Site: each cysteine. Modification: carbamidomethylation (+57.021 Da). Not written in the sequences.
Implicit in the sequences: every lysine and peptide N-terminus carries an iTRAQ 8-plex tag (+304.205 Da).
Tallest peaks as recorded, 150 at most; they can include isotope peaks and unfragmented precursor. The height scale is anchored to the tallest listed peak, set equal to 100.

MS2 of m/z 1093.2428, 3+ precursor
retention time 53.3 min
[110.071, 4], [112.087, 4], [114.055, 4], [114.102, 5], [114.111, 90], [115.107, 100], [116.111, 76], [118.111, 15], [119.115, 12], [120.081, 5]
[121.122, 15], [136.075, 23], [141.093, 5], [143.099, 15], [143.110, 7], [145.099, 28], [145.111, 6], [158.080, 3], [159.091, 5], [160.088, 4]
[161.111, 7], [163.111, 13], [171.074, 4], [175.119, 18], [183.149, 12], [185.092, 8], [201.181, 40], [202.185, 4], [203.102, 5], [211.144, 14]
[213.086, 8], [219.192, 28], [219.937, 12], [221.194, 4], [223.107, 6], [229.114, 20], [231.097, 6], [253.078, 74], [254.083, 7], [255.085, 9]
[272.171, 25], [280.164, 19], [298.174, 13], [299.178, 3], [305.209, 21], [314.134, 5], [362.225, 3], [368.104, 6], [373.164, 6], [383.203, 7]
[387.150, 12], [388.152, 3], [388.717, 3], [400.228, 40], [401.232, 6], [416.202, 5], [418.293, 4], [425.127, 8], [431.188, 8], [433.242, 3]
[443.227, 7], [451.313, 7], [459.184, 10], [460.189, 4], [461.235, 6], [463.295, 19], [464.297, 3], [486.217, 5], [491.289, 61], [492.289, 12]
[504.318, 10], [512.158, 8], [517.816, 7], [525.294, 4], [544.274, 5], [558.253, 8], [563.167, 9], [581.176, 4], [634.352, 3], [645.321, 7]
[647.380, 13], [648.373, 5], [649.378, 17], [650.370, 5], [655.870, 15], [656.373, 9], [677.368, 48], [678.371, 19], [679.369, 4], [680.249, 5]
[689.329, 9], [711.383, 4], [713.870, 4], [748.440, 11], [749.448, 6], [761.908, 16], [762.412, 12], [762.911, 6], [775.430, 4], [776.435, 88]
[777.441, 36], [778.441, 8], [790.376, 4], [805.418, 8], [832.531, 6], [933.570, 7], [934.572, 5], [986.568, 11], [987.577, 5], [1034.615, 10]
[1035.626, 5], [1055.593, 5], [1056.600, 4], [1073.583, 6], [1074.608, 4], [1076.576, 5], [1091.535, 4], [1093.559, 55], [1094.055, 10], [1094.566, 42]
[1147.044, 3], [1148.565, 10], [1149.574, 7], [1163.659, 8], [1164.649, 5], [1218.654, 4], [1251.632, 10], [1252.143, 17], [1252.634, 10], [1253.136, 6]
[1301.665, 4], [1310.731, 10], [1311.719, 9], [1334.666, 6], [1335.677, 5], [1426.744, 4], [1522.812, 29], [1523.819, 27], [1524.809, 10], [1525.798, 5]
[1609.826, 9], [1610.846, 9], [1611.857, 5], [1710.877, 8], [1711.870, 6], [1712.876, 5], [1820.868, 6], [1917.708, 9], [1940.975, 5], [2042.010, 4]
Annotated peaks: 112.087 is R-NH3 immonium | 114.102 is tag reporter | 114.111 is tag reporter | 115.107 is tag reporter | 116.111 is tag reporter | 118.111 is tag reporter | 119.115 is tag reporter | 121.122 is tag reporter | 136.075 is Y immonium | 159.091 is W immonium | 175.119 is y1 | 183.149 is internal PL-CO | 185.092 is internal SP | 203.102 is internal TT | 211.144 is internal PL | 213.086 is internal PD | 231.097 is internal TE | 280.164 is internal PLS-H2O | 298.174 is internal PLS | 299.178 is internal PLS M+1 | 305.209 is intact tag | 383.203 is y3-NH3 | 400.228 is y3 | 401.232 is y3 M+1 | 461.235 is internal PLSY | 463.295 is a1 | 464.297 is a1 M+1 | 491.289 is b1 | 492.289 is b1 M+1 | 517.816 is y6++ | 649.378 is a2 | 655.870 is y8++ | 656.373 is y8++ M+1 | 677.368 is b2 | 678.371 is b2 M+1 | 679.369 is b2 M+2 | 748.440 is a3 | 749.448 is a3 M+1 | 761.908 is y10++ | 762.412 is y10++ M+1 | 762.911 is y10++ M+2 | 776.435 is b3 | 777.441 is b3 M+1 | 778.441 is b3 M+2 | 805.418 is y11++ | 832.531 is y4 | 933.570 is y5 | 934.572 is y5 M+1 | 986.568 is b5 | 987.577 is b5 M+1 | 1034.615 is y6 | 1035.626 is y6 M+1 | 1055.593 is b6-H2O | 1056.600 is b6-H2O M+1 | 1163.659 is y7 | 1218.654 is b7-H2O | 1251.632 is y19++ | 1252.143 is y19++ M+1 | 1310.731 is y8 | 1522.812 is y10 | 1523.819 is y10 M+1 | 1609.826 is y11 | 1710.877 is y12 | 1711.870 is y12 M+1 | 1712.876 is y12 M+2 | 1940.975 is y14 | 2042.010 is y15
Leading candidate: WWVPLSYTTETSPDFETTKPQR - near certain, 99%
PTMs: only the fixed ones | Mass error: +4.5 ppm | Intensity explained: 59% | Bonds covered: 16 of 21 | Organism: Penaeus vannamei | Neutral mass: 3276.707 Da

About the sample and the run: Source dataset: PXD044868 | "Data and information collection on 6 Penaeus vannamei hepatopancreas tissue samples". The sample was sourced from Penaeus vannamei. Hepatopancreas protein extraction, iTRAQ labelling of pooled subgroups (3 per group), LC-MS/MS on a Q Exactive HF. Protein digestion was performed with trypsin. These spectra were measured on Q Exactive HF.